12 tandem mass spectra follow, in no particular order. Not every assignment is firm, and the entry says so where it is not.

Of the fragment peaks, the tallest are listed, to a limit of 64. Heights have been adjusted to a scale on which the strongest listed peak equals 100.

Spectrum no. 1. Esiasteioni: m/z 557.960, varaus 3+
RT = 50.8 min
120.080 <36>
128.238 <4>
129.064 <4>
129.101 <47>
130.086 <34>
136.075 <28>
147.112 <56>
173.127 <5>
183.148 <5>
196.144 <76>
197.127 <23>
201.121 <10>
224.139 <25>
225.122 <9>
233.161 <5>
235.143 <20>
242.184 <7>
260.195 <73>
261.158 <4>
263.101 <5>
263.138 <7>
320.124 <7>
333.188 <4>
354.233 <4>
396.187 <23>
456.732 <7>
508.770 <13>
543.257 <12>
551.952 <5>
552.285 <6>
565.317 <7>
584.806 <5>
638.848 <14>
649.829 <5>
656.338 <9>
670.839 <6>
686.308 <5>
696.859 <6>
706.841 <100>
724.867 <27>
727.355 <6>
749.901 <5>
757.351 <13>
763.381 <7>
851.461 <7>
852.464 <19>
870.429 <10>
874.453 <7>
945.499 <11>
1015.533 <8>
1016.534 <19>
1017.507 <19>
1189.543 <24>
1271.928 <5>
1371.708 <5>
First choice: QIGD[-18.0106]FLAAVRDEDLK (80%)
Observed mass: 1670.858 Da
Peak annotations: b13++ = 706.841, y2 = 260.195, y1 = 147.112, y1-H2O = 129.101, immonium F = 120.080, y1-NH3 = 130.086, b2-H2O = 224.139, b4 = 396.187, y9 = 1016.534, y11++ = 638.848, y9++ = 508.770, b5 = 543.257, y8 = 945.499, b2-NH3 = 225.122, b6 = 656.338, b14++ = 763.381, y7 = 874.453, y2-H2O = 242.184, y10++ = 565.317, p-NH3+++ = 552.285, p-H2O+++ = 551.952, b11++ = 584.806, int(FL) = 261.158

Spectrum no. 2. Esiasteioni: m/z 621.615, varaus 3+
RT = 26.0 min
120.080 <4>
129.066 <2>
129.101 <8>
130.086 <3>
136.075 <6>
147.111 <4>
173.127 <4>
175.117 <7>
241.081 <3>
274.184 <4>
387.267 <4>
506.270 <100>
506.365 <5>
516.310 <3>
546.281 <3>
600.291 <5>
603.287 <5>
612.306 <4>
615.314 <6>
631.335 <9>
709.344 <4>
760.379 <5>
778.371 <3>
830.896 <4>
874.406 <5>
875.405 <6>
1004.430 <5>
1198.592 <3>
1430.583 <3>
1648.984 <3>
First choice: GKDGEIEEEDEDELVR at M+1 (99%)
Intensity explained: 21%
Source protein: Uncharacterized protein B0464.6 (B0464.6, Q03564)
Observed mass: 1861.823 Da (M+1 peak)
Order not shown by the fragments: G1-I6
Peak annotations: y5 = 631.335, y1 = 175.117, y7 = 875.405, y6 = 760.379, b6 = 600.291, y8 = 1004.430, y3 = 387.267, y2 = 274.184, y4 = 516.310

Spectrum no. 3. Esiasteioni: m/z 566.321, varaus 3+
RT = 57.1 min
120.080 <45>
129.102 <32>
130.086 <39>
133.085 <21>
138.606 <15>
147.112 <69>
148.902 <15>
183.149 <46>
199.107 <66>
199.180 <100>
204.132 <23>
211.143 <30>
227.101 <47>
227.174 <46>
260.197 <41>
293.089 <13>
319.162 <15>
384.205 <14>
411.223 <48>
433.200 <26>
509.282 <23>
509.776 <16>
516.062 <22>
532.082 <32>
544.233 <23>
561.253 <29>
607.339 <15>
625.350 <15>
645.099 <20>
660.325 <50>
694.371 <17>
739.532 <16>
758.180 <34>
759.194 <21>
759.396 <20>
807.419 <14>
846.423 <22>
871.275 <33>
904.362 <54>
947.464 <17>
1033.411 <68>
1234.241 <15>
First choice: IIPLAEITSVVQNN[+0.9840]GK (98%)
Intensity explained: 43%
Source protein: Serine/threonine-protein kinase dkf-1 (dkf-1, Q9XUJ7)
Observed mass: 1695.941 Da
Order not shown by the fragments: P3-I7
Peak annotations: a2 = 199.180, y1 = 147.112, y6 = 660.325, int(PLAE) = 411.223, b2 = 227.174, y1-NH3 = 130.086, y1-H2O = 129.102, y5 = 561.253, y4 = 433.200, y2 = 204.132, y5-NH3 = 544.233, y8 = 846.423, y7 = 759.396, y9 = 947.464, y3 = 319.162, int(PLAEIT) = 625.350

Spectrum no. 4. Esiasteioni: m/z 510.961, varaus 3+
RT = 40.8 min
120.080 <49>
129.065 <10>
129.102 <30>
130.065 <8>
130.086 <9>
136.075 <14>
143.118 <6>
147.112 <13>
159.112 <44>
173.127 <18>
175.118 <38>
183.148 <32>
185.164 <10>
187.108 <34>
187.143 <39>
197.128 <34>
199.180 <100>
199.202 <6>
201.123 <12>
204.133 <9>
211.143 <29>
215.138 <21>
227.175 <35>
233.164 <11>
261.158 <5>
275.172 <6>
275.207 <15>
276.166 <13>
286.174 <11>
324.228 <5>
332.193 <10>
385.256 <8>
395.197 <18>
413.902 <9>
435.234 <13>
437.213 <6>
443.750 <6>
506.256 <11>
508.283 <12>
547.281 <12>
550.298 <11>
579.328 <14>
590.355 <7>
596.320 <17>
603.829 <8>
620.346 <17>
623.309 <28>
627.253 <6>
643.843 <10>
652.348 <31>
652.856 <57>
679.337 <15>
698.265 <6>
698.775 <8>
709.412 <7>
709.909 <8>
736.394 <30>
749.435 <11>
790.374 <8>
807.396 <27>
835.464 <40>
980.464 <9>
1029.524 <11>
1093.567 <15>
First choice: ILPLLNEM[+15.9949]SIDKK at M+1 (99%)
Intensity explained: 36%
Source protein: Kinetochore-associated protein rod-1 (rod-1, Q20849)
Observed mass: 1529.861 Da (M+1 peak)
Order not shown by the fragments: N6-M8, S9-D11
Peak annotations: a2 = 199.180, y11++ isotope = 652.856, b2 = 227.175, y3-NH3++ = 187.108, y11++ = 652.348, y1-H2O = 129.102, y11-CH4SO++ = 620.346, y2 = 275.207, y9 = 1093.567, y11+++ = 435.234, y1 = 147.112, y9++ = 547.281, y11-NH3++ = 643.843, y8 = 980.464, y1-NH3 = 130.086, y10++ = 603.829, y5 = 590.355, b3 = 324.228

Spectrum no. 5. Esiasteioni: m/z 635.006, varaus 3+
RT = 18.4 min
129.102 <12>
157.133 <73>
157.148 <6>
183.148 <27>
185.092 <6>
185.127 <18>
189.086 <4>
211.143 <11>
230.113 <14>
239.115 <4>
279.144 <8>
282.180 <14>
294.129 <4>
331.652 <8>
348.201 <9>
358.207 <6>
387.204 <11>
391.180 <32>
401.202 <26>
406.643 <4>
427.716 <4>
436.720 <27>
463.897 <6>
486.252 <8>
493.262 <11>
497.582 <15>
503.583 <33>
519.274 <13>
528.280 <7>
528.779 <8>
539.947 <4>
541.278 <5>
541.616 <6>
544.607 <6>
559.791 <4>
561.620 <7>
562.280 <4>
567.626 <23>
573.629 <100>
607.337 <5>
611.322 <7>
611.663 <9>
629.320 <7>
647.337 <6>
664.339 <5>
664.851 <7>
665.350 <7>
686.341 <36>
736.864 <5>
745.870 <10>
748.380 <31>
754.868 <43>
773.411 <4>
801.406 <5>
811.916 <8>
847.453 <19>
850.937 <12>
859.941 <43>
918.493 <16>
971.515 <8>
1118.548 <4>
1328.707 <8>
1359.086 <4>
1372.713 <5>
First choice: ALPIHTSAGHAVTQKPSST (99%)
Intensity explained: 66%
Source protein: Stress-induced protein 1 (sip-1, Q20363)
Observed mass: 1901.996 Da
Order not shown by the fragments: T6-G9, S17-T19
Peak annotations: y17+++ = 573.629, a2 = 157.133, y17++ = 859.941, y15++ = 754.868, y14++ = 686.341, y4 = 391.180, y7 = 748.380, int(LP-CO) = 183.148, y8 = 847.453, b2 = 185.127, y9 = 918.493, b3 = 282.180, int(TQ) = 230.113, y5 = 519.274, y17-H2O++ = 850.937, int(LP) = 211.143, b10++ = 493.262, y15-H2O++ = 745.870, int(PIH) = 348.201, b11++ = 528.779, p-NH3+++ = 629.320, y10++ = 528.280, y18+++ = 611.322, int(PS) = 185.092, int(TQK) = 358.207, y16+++ isotope = 541.616, y6 = 647.337, y16+++ = 541.278, y2-H2O = 189.086, y3 = 294.129

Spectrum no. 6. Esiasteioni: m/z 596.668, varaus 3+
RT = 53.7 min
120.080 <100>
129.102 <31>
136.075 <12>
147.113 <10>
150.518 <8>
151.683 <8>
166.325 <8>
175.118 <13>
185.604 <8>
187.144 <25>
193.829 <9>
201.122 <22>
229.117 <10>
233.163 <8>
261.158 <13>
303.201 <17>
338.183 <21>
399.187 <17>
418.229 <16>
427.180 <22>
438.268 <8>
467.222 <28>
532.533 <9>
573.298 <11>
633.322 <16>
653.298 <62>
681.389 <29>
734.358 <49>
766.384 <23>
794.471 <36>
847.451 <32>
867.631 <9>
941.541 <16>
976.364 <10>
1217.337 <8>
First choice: DIKPLNIFLTSQN[+0.9840]GVK (98%)
Intensity explained: 57%
Source protein: Eukaryotic translation initiation factor 2-alpha kinase gcn-2 (gcn-2, D0Z5N4)
Observed mass: 1786.982 Da
Order not shown by the fragments: D1-I2, K3-N6, S11-Q12, G14-V15
Peak annotations: immonium F = 120.080, y7 = 734.358, b7 = 794.471, y8 = 847.451, y1-H2O = 129.102, b6 = 681.389, a2 = 201.122, y3 = 303.201, y6 = 633.322, b8 = 941.541, y4 = 418.229, int(IF) = 261.158, y1 = 147.113, b2 = 229.117, int(IF-CO) = 233.163, int(PLNI) = 438.268

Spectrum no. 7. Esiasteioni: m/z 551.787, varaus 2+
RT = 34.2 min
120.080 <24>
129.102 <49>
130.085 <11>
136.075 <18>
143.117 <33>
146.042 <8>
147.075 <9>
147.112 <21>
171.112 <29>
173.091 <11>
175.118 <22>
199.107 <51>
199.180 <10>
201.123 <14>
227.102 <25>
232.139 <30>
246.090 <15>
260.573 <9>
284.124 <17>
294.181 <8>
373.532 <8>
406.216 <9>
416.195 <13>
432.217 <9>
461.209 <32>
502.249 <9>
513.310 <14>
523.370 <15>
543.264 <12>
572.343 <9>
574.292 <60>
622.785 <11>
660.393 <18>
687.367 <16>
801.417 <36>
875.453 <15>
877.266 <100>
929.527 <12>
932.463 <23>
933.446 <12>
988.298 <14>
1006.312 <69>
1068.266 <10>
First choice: VAMNILNN[+0.9840]GR (95%)
Intensity explained: 31%
Source protein: Very long-chain specific acyl-CoA dehydrogenase, mitochondrial (acdh-12, Q19057)
Observed mass: 1101.559 Da
Order not shown by the fragments: N7-N8
Peak annotations: y5 = 574.292, y7 = 801.417, a2 = 143.117, y4 = 461.209, y2 = 232.139, b2 = 171.112, y8 = 932.463, y1 = 175.118, b4 = 416.195, y9++ = 502.249

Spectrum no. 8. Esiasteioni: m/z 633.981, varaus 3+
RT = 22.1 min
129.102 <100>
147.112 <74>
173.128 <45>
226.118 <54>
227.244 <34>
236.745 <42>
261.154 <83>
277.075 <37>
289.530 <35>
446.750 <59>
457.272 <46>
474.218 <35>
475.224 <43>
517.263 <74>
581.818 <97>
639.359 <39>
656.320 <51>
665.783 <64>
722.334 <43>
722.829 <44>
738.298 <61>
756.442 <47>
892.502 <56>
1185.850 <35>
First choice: AGAHHC[+47.9847]LGNVHANLPVNK (40%)
Observed mass: 1898.921 Da
Peak annotations: y1-H2O = 129.102, y11++ = 581.818, y2 = 261.154, y1 = 147.112, b13++ = 665.783, b7 = 738.298, y8++ = 446.750, y8 = 892.502, y4 = 457.272, b14++ isotope = 722.829, b14++ = 722.334, b5 = 474.218

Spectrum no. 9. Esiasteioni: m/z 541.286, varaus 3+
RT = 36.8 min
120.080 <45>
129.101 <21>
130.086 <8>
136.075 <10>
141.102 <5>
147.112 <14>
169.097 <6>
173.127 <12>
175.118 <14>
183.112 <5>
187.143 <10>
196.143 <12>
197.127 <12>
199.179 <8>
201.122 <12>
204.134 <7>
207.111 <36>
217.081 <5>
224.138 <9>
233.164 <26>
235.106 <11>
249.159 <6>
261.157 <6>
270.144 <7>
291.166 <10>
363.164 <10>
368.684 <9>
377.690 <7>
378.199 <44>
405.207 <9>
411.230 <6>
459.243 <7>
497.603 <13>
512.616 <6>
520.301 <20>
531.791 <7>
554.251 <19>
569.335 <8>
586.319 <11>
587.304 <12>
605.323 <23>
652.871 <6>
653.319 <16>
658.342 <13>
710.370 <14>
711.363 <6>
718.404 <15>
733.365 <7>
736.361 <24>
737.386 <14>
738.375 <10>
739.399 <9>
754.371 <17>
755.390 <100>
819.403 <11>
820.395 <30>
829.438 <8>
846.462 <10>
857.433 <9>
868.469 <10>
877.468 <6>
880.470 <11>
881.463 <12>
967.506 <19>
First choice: QITDNVT[-18.0106]IPAQFHR (55%); else QIT[-18.0106]DNVTIPAQFHR (15%); else QITD[-18.0106]NVTIPAQFHR (10%)
The doubt is over which residue is modified.
Source protein: K Homology domain-containing protein (vgln-1, Q17832)
Observed mass: 1620.836 Da
Peak annotations, assuming the first: y6 = 755.390, immonium F = 120.080, y6++ = 378.199, b7-H2O = 736.361, b5-H2O = 554.251, b7 = 754.371, b6-H2O = 653.319, y1 = 175.118, y5 = 658.342, y4 = 587.304, y7 = 868.469, y6-NH3 = 738.375, b2-H2O = 224.138, y3 = 459.243

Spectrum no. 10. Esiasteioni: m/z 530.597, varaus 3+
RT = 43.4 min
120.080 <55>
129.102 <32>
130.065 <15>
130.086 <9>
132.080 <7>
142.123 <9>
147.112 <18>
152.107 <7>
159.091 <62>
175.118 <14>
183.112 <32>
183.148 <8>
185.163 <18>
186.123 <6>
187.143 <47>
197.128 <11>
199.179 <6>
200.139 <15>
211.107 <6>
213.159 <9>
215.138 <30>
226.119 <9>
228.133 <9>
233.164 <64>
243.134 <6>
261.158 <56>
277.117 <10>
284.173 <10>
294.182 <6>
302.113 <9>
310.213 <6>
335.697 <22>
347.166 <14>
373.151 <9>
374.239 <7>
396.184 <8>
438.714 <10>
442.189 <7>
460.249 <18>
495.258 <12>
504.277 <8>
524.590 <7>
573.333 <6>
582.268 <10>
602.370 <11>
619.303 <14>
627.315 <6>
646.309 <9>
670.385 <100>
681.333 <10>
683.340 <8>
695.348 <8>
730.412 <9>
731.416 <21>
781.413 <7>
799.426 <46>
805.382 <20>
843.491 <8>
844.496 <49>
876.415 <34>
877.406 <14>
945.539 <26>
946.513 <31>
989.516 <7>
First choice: QVADWLAWDKNDK at M+1 (99%)
Intensity explained: 26%
Source protein: Phosphoglucomutase-2 (pgm-2, O45934)
Observed mass: 1588.769 Da (M+1 peak)
Order not shown by the fragments: Q1-V2, A3-W5, K10-D12
Peak annotations: immonium W = 159.091, y7 = 876.415, y1-H2O = 129.102, y6 = 805.382, y1 = 147.112, a2 = 200.139, y5 = 619.303, y8++ = 495.258, b5-H2O = 582.268, y11++ = 681.333, y7++ = 438.714, y1-NH3 = 130.086, int(ADW) = 373.151, b2 = 228.133, b4-H2O = 396.184, b6-H2O = 695.348, y4 = 504.277, p-NH3+++ = 524.590, y8 = 989.516, b2-NH3 = 211.107

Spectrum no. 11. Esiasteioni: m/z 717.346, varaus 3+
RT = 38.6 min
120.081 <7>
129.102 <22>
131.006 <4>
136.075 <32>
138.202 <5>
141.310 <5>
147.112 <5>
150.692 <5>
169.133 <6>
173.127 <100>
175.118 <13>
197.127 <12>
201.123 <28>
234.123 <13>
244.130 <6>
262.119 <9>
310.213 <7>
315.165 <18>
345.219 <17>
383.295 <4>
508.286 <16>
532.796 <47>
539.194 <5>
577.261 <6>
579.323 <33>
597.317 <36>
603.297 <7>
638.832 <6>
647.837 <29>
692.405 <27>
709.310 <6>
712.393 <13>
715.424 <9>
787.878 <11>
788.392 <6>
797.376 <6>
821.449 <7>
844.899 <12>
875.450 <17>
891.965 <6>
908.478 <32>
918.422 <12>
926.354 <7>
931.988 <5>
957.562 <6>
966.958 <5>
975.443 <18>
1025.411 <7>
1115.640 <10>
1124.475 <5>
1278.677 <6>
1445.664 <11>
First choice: SINFDKC[+47.9847]TERSEIAYGLR (90%)
Intensity explained: 72%
Observed mass: 2149.016 Da
Order not shown by the fragments: S1-I2, G16-L17
Peak annotations: a2 = 173.127, y9++ = 532.796, y10++ = 597.317, y5 = 579.323, immonium Y = 136.075, y8 = 908.478, y11++ = 647.837, b2 = 201.123, y6 = 692.405, y16++ = 975.443, b3 = 315.165, y3 = 345.219, y4 = 508.286, int(NF-CO) = 234.123, y1 = 175.118, y14++ = 844.899, y15++ = 918.422, y12 = 1445.664, int(NF) = 262.119, y7 = 821.449, immonium F = 120.081, int(DK) = 244.130, b5 = 577.261, y11-H2O++ = 638.832

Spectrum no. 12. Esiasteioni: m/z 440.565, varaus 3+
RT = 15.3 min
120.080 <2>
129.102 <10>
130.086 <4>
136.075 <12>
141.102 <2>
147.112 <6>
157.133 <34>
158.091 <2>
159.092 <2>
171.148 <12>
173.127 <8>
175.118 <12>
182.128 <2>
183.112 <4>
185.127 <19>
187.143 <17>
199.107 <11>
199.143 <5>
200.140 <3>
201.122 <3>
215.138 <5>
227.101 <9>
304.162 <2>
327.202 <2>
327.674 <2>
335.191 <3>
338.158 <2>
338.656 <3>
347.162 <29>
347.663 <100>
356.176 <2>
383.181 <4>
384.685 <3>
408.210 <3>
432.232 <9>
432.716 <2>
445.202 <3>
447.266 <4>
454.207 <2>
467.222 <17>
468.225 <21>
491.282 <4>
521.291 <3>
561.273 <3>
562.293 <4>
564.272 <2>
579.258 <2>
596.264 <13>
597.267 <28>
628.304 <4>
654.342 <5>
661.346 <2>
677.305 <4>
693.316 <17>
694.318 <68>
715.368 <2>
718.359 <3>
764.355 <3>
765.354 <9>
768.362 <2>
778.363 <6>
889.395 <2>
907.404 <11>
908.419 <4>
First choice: VVTIETDN[+0.9840]GSKR (80%)
Observed mass: 1318.673 Da
Peak annotations: a2 = 171.148, y1 = 175.118, y8 = 907.404, y7 = 778.363, b2 = 199.143, y5 = 562.293, y4 = 447.266, y8-H2O++ = 445.202, y10++ = 561.273, y8-H2O = 889.395, y8++ = 454.207, y1-NH3 = 158.091

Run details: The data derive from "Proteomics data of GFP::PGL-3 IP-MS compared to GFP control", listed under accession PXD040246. Sample species: Caenorhabditis elegans. Sample conditions: material: embryos; treatment: heat stress (26 °C); extract: GFP-Trap immunoprecipitation. Enzyme used for proteolysis: trypsin. The spectra come from Orbitrap Exploris 480, and fragmentation was by HCD.